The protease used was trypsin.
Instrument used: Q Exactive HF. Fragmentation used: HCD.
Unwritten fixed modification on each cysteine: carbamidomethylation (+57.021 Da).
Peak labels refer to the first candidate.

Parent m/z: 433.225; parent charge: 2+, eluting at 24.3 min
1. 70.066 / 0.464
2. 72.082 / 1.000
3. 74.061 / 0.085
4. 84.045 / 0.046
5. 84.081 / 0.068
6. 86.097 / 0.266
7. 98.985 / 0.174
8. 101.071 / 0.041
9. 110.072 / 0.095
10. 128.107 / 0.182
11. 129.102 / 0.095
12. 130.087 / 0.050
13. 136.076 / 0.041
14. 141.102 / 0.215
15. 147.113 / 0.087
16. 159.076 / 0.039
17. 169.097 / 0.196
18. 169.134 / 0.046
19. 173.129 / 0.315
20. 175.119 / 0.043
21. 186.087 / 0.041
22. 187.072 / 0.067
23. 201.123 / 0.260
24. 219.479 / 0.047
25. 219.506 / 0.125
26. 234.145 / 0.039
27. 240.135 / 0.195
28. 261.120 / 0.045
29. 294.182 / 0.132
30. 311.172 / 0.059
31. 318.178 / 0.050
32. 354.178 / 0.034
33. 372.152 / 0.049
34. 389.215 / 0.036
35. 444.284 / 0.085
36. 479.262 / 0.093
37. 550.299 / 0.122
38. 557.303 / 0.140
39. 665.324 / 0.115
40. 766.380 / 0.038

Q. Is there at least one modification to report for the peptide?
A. No.

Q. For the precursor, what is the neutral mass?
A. 864.435 Da = 2 × (m/z − 1.00728).

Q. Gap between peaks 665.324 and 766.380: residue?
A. The spacing of 101.056 matches threonine (T), whose residue mass is 101.048.

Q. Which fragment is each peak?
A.
  147.113 y1
  294.182 y2
  479.262 y4
  240.135 y4²⁺
  550.299 y5
  665.324 y6
  766.380 y7
  201.123 b2
  129.102 y1-H2O
  130.087 y1-NH3
  173.129 a2
  159.076 internal DA-CO
  186.087 internal GQ
  187.072 internal DA
  372.152 internal DAGQ
  72.082 immonium V
  74.061 immonium T
  84.045 immonium Q-NH3
  84.081 immonium K-NH3
  101.071 immonium Q

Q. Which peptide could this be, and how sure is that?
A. VTDAGQFK (confident, 99%)

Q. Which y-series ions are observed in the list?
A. y1, y2, y4, y5, y6 and y7.

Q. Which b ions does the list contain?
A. b2.

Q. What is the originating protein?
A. Bent, isoform F (bt, D1YSG0), residues 1888 to 1895 (other genes whose proteins hold it: 1).